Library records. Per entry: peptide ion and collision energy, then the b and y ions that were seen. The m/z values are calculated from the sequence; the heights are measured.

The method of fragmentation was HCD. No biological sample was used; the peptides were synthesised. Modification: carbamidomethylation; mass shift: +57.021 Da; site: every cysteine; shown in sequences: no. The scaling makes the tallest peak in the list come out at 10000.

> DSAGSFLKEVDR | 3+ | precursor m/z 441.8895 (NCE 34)
175.12 ... 10000 y1+;
195.11 ... 200 y3++;
203.07 ... 1315 b2+;
290.15 ... 405 y2+;
323.68 ... 596 y5++;
380.22 ... 531 y6++;
389.21 ... 828 y3+;
453.76 ... 839 y7++;
497.27 ... 949 y8++;
518.26 ... 2456 y4+;
525.78 ... 3428 y9++;
561.30 ... 3081 y10++;
604.82 ... 498 y11++;
646.35 ... 2559 y5+;
759.44 ... 1202 y6+;
906.50 ... 235 y7+

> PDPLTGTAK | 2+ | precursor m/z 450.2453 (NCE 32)
147.11 ... 841 y1+;
213.09 ... 6201 b2+;
218.15 ... 367 y2+;
310.14 ... 207 b3+;
319.20 ... 292 y3+;
344.21 ... 5439 y7++;
376.22 ... 912 y4+;
401.72 ... 193 y8++;
423.22 ... 136 b4+;
477.27 ... 2942 y5+;
581.29 ... 58 b6+;
590.35 ... 1317 y6+;
687.40 ... 10000 y7+;
753.38 ... 40 b8+;
802.43 ... 1819 y8+

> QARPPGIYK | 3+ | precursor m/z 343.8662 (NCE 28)
147.11 ... 10000 y1+;
289.17 ... 610 y5++;
310.18 ... 8262 y2+;
415.75 ... 615 y7++;
423.26 ... 1383 y3+;
442.24 ... 2118 b8++;
451.27 ... 1851 y8++;
480.28 ... 4639 y4+;
577.33 ... 3240 y5+;
607.33 ... 404 b6+;
720.42 ... 367 b7+

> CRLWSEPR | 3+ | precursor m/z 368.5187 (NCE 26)
136.59 ... 259 y2++;
175.12 ... 1749 y1+;
272.17 ... 10000 y2+;
308.65 ... 776 b4++;
317.14 ... 2490 b2+;
352.17 ... 82 b5++;
401.21 ... 1150 y3+;
430.22 ... 2993 b3+;
472.26 ... 203 y7++;
488.25 ... 5947 y4+;
616.30 ... 1251 b4+;
674.33 ... 498 y5+;
703.33 ... 757 b5+

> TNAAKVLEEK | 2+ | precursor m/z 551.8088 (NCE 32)
147.11 ... 7212 y1+;
216.10 ... 10000 b2+;
276.16 ... 6260 y2+;
287.14 ... 6011 b3+;
358.17 ... 1953 b4+;
405.20 ... 1711 y3+;
408.74 ... 288 y7++;
444.26 ... 3418 y8++;
486.27 ... 359 b5+;
501.28 ... 4392 y9++;
518.28 ... 3860 y4+;
585.34 ... 1476 b6+;
617.35 ... 4993 y5+;
698.42 ... 776 b7+;
745.45 ... 3220 y6+;
816.48 ... 4309 y7+;
827.46 ... 2159 b8+;
887.52 ... 5684 y8+;
956.50 ... 743 b9+;
1001.56 ... 440 y9+

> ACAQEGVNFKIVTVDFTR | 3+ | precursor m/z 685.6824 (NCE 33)
175.12 ... 5430 y1+;
232.08 ... 7632 b2+;
276.17 ... 804 y2+;
303.11 ... 2451 b3+;
423.24 ... 4968 y3+;
538.26 ... 3071 y4+;
637.33 ... 3342 y5+;
670.37 ... 2008 y11++;
738.38 ... 8130 y6+;
748.42 ... 4795 y13++;
812.94 ... 3838 y14++;
837.45 ... 9258 y7+;
876.97 ... 3223 y15++;
912.49 ... 10000 y16++;
950.53 ... 9932 y8+;
1078.63 ... 3496 y9+;
1225.69 ... 2284 y10+;
1339.74 ... 1702 y11+

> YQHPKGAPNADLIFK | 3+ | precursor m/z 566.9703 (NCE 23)
147.11 ... 589 y1+;
292.13 ... 3164 b2+;
294.18 ... 589 y2+;
327.67 ... 55 b5++;
356.18 ... 52 b6++;
391.70 ... 601 b7++;
407.27 ... 70 y3+;
429.19 ... 2169 b3+;
440.23 ... 295 b8++;
459.26 ... 3066 y8++;
497.25 ... 348 b9++;
520.35 ... 314 y4+;
532.77 ... 283 b10++;
587.33 ... 249 y11++;
590.28 ... 735 b11++;
635.38 ... 408 y5+;
635.86 ... 5845 y12++;
646.82 ... 836 b12++;
654.34 ... 75 b5+;
703.36 ... 756 b13++;
704.39 ... 10000 y13++;
706.41 ... 461 y6+;
711.36 ... 52 b6+;
768.42 ... 287 y14++;
776.90 ... 405 b14++;
782.39 ... 1355 b7+;
820.46 ... 414 y7+;
917.51 ... 459 y8+;
1045.57 ... 235 y10+;
1173.66 ... 341 y11+

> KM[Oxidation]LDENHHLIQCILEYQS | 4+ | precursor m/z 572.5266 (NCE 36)
106.05 ... 10000 y1+;
195.11 ... 451 b3++;
234.11 ... 1469 y2+;
276.14 ... 605 b2+;
397.17 ... 653 y3+;
416.54 ... 490 b10+++;
459.23 ... 3663 b11+++;
504.25 ... 1003 b4+;
511.23 ... 3034 b8++;
512.57 ... 3319 b12+++;
550.27 ... 771 b13+++;
567.77 ... 5420 b9++;
624.31 ... 4975 b10++;
671.32 ... 341 y16+++;
688.34 ... 7219 b11++;
752.38 ... 392 y6+;
768.36 ... 7389 b12++;
824.90 ... 4216 b13++;
881.44 ... 1450 b14++;
884.39 ... 530 b7+;
945.96 ... 1301 b15++;
1247.62 ... 337 b10+

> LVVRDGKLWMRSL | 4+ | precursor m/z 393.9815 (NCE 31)
132.10 ... 2539 y1+;
213.16 ... 648 b2+;
346.68 ... 605 y5++;
375.24 ... 1396 y3+;
384.74 ... 2739 b7++;
400.23 ... 113 b10+++;
403.22 ... 444 y6++;
421.23 ... 224 y10+++;
441.28 ... 247 b8++;
454.26 ... 5044 y11+++;
467.27 ... 129 y7++;
481.27 ... 459 b12+++;
487.28 ... 6929 y12+++;
495.78 ... 656 y8++;
506.28 ... 6719 y4+;
553.29 ... 173 y9++;
631.35 ... 420 y10++;
680.88 ... 773 y11++;
692.35 ... 10000 y5+;
768.47 ... 559 b7+;
805.44 ... 2004 y6+

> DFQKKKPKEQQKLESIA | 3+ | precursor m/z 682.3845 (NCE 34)
203.14 ... 5649 y2+;
263.10 ... 8086 b2+;
391.16 ... 5743 b3+;
500.80 ... 3093 b8++;
565.32 ... 6629 b9++;
629.35 ... 4152 b10++;
647.35 ... 5241 b5+;
693.38 ... 9886 b11++;
699.90 ... 4272 y12++;
757.43 ... 6629 b12++;
775.45 ... 6395 b6+;
813.97 ... 8225 b13++;
828.00 ... 2633 y14++;
878.49 ... 7638 b14++;
922.01 ... 10000 b15++